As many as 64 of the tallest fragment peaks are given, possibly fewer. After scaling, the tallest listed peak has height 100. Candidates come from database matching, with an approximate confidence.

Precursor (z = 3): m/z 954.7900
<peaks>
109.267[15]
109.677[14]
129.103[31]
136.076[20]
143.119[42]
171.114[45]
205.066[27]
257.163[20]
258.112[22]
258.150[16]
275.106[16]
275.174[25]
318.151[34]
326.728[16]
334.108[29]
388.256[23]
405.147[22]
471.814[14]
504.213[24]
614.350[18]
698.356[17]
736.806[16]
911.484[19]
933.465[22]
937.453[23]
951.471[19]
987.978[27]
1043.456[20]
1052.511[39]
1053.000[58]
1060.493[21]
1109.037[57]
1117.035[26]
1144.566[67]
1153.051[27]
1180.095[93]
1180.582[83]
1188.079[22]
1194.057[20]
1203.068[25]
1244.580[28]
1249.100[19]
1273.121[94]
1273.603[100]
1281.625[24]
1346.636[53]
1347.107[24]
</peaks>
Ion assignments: 275.174 [y2], 388.256 [y3], 987.978 [y17(2+)], 1052.511 [y18(2+)], 1109.037 [y19(2+)], 1144.566 [y20(2+)], 1180.095 [y21(2+)], 1244.580 [y22(2+)], 1273.121 [y23(2+)], 1346.636 [y24(2+)], 171.114 [b2], 318.151 [b3], 504.213 [b5], 129.103 [y1-H2O], 257.163 [y2-H2O], 258.150 [y2-NH3], 937.453 [b18-H2O(2+)], 143.119 [a2], 933.465 [precursor-CH4SO(3+)], 205.066 [internal M(ox)G], 258.112 [internal GEA], 334.108 [internal M(ox)GE], 405.147 [internal M(ox)GEA], 136.076 [imm Y]
Possible sequences:
1. AVM(ox)GEAALEYVRPNMGGEDFSAYLQK (90%)
Precursor error: +4.1 ppm; Explained intensity: 58%; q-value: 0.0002; From protein: N-acyl-L-amino acid amidohydrolase (DEACI_0801, A0A8S0X6S2); Location: 368-393; Residues whose order the peaks leave open: A1-V2, Y10-Y23, Q25-K26

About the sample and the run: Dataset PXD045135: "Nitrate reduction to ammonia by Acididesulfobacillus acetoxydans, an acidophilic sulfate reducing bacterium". The sample is from Acididesulfobacillus acetoxydans. The protein sample was treated with trypsin for digestion. Recorded with HCD fragmentation (instrument: Orbitrap Exploris 480).